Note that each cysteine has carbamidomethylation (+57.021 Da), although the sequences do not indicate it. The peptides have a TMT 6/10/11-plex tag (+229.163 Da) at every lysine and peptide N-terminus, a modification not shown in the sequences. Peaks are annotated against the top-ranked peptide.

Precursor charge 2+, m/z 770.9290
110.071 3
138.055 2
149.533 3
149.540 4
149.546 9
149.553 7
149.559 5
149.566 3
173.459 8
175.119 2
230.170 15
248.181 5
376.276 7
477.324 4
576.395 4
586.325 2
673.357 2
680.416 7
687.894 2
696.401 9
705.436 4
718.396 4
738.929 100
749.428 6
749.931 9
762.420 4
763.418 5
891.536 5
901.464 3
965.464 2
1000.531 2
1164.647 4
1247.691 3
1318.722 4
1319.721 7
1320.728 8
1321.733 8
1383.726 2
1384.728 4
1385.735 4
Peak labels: 376.276 (y1+ +K), 477.324 (y2+ +T), 576.395 (y3+ +V), 705.436 (y4+ +E), 891.536 (y6+ +SV), 1164.647 (y8+ +CL), 965.464 (b6+), 586.325 (b3-CH4SO+), 673.357 (b4-CH4SO+), 901.464 (b6-CH4SO+), 1000.531 (b7-CH4SO+), 738.929 (parent-CH4SO++), 762.420 (parent-NH3++), 230.170 (tag ion)
Putative peptide: M[+15.9949]CLSVEVTK [0.90]
Modifications: oxidation on M1 | Calculated monoisotopic mass: 1539.8406 Da | Precursor mass error: +1.8 ppm | Intensity explained: 55% | Bond coverage: 6 of 8 | Source protein: Dynein axonemal heavy chain 17 (DNAH17, Q9UFH2) | Protein's organism: Homo sapiens | Order not shown by the fragments: C2-L3, S4-V5

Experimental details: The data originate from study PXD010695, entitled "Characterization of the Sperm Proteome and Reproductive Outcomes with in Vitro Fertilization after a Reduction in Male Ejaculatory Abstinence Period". The sample analysed here came from Homo sapiens. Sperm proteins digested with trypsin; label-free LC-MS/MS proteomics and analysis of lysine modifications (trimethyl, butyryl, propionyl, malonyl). Experimental condition: material: sperm from semen; clinical group: normal. The peptides result from digestion with trypsin. Instrument: Orbitrap Fusion (fragmentation by HCD).